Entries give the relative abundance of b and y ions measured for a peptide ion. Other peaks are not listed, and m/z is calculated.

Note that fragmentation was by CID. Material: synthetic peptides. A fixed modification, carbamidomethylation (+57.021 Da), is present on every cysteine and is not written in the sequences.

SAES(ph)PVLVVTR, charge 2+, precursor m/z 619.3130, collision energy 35
175.119 [1] y1; 276.167 [22] y2; 288.119 [7] b3; 294.197 [6] y5^2+; 375.235 [100] y3
392.258 [4] y7^2+; 455.117 [7] b4; 474.303 [69] y4; 475.757 [23] y8^2+; 540.278 [48] y9^2+
552.170 [5] b5; 575.797 [19] y10^2+; 587.388 [41] y5; 651.239 [5] b6; 686.456 [10] y6
764.323 [6] b7; 783.509 [31] y7; 863.391 [12] b8; 950.507 [12] y8; 962.459 [11] b9
1063.507 [2] b10

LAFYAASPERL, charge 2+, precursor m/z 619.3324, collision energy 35
185.128 [2] b2; 288.203 [6] y2; 332.197 [16] b3; 417.246 [3] y3; 453.738 [16] y8^2+
495.260 [15] b4; 514.298 [100] y4; 527.272 [26] y9^2+; 553.785 [98] b10^2+; 562.790 [3] y10^2+
566.297 [47] b5; 601.330 [84] y5; 637.334 [45] b6; 672.367 [88] y6; 724.366 [32] b7
743.405 [66] y7; 821.419 [1] b8; 906.468 [31] y8; 950.462 [4] b9; 1053.536 [14] y9
1106.563 [2] b10; 1124.573 [2] y10

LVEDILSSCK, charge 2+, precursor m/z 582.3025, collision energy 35
213.160 [17] b2; 307.143 [4] y2; 342.202 [6] b3; 394.175 [18] y3; 457.229 [9] b4
476.226 [7] y8^2+; 481.208 [51] y4; 525.760 [5] y9^2+; 570.313 [28] b5; 594.292 [37] y5
683.397 [29] b6; 707.376 [9] y6; 770.429 [12] b7; 822.403 [23] y7; 857.461 [2] b8
951.445 [100] y8; 1017.492 [3] b9; 1050.514 [3] y9

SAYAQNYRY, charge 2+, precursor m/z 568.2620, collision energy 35
182.081 [4] y1; 322.140 [18] b3; 338.182 [17] y2; 372.177 [2] y5^2+; 393.177 [15] b4
477.725 [28] b8^2+; 489.227 [100] y7^2+; 501.246 [14] y3; 521.235 [9] b5; 524.746 [2] y8^2+
615.289 [31] y4; 635.278 [4] b6; 743.347 [33] y5; 798.342 [6] b7; 814.384 [38] y6
954.443 [11] b8; 977.448 [12] y7